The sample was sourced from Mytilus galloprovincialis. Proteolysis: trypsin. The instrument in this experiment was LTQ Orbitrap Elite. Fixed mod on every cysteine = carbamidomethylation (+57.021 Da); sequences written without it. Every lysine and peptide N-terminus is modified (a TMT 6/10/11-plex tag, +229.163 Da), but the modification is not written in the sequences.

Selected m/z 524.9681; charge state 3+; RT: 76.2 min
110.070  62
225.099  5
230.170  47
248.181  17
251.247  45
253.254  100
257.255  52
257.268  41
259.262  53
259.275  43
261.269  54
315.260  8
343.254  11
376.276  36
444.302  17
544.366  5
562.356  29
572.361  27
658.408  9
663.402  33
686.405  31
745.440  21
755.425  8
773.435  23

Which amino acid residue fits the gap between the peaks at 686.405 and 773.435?
Observed 87.030, residue mass 87.032, matched to serine (S).

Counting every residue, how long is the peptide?
9 residues long.

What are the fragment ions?
H immonium 110.070
intact tag 230.170
y1 376.276
y3 663.402
b4 686.405
y2 562.356
b3 572.361
b5 773.435
a5 745.440
b2 444.302
b1 343.254
a4 658.408
a1 315.260
b5-H2O 755.425
a3 544.366

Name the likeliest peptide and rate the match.
LTQNSHTWK (highly likely)

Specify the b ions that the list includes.
b1, b2, b3, b4 and b5.

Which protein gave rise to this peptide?
E3 ubiquitin-protein ligase HUWE1 (MGAL_10B058464, A0A8B6D2Q9), residues 1635 to 1643.

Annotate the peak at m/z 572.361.
What appears at m/z 572.361 is b3, namely the first 3 residues (LTQ), charge 1+.

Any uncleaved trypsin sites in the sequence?
Zero missed sites.